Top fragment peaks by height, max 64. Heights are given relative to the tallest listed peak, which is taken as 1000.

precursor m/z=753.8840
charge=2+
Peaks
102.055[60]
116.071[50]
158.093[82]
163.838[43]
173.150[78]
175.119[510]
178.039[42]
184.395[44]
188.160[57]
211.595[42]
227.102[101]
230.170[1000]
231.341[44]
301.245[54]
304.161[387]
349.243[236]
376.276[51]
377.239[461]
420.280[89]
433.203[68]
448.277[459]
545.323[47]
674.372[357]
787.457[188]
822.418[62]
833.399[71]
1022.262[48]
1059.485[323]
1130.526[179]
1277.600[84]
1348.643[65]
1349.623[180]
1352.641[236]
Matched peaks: 175.119: y1 +R; 304.161: y2 +E; 433.203: y3 +E; 833.399: y7; 1059.485: y9 +PE; 1130.526: y10 +A; 377.239: b1 +[TMT6plex]-F; 448.277: b2 +A; 545.323: b3 +P; 674.372: b4 +E; 787.457: b5 +I; 158.093: y1-NH3; 349.243: a1; 420.280: a2; 227.102: int(PE); 102.055: Imm-E; 230.170: whole tag
Proposed peptides:
  [TMT6plex]-FAPEIASEEER: 0.99
Mods: a TMT 6/10/11-plex tag on the N-terminus
Calculated monoisotopic mass: 1505.7565 Da
Mass error: -2.0 ppm
Share of listed intensity explained: 80%
Protein's organism: Homo sapiens
Precursor neutral mass: 1505.753 Da
Order not fixed by the main ion series: A6-E8

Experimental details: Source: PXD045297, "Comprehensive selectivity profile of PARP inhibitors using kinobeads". Sampled organism(s): Homo sapiens. Conditions of this sample: material: lysate mix of HEK293, K-562, HepG2 cells and placenta; method: kinobeads pull-down, TMT labelled. Digestion protease: trypsin.